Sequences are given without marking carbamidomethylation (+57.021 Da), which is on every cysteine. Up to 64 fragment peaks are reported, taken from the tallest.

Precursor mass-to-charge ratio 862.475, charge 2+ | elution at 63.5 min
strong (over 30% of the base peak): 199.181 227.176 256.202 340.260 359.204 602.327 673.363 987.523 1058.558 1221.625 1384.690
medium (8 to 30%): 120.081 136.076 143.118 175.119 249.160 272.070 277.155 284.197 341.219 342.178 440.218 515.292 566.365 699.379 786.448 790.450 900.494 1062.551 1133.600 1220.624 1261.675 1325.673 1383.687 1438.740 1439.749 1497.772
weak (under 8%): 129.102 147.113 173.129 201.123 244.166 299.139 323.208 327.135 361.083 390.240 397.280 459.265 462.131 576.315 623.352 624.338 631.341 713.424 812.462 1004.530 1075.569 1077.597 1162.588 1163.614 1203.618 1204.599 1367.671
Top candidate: no reliable match

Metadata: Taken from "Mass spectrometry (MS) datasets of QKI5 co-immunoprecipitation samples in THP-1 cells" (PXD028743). Source species: Homo sapiens. The sample: strain: THP-1; material: nuclear lysate; treatment: anti-QKI5 immunoprecipitation. Proteins were cut into peptides with trypsin. Setup: Q Exactive, HCD.